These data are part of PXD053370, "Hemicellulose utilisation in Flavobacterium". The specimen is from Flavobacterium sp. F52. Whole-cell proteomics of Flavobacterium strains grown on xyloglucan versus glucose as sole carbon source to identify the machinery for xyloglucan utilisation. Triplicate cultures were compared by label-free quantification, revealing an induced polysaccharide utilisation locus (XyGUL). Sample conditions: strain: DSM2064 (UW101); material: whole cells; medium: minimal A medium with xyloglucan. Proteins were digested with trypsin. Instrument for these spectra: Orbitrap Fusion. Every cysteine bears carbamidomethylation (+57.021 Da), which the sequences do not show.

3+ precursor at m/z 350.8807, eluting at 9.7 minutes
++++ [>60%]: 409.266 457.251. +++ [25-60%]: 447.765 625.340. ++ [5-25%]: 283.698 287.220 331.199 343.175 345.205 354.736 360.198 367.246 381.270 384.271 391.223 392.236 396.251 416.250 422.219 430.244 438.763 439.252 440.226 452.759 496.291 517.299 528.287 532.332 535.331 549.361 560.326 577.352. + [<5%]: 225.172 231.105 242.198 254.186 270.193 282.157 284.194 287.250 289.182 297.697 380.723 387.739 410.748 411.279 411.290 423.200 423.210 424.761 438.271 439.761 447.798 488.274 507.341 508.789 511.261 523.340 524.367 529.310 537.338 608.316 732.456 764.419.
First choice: RLRPAPQGR (very high, 99%)
Molecular formula: C44H79N19O11 | Error: -0.4 ppm | Bonds covered: 7 of 8 | Precursor neutral mass: 1049.620 Da | Order taken from the database: Q7-G8
Fragment matches:
360.20  y_3 +QGR
457.25  y_4 +P
528.29  y_5 +A
625.34  y_6 +P
391.22  y_7(2+) +R
447.77  y_8(2+) +L
270.19  b_2 +RL
523.34  b_4 +RP
297.70  b_5(2+) +A
438.76  b_8(2+) +PQG
343.18  y_3-17
440.23  y_4-17
511.26  y_5-17
608.32  y_6-17
764.42  y_7-17
439.25  y_8-17(2+)
409.27  b_3-17
577.35  b_5-17
289.18  b_5-17(2+)
430.24  b_8-17(2+)
242.20  a_2
345.21  p-17(3+)
367.25  internal-LRP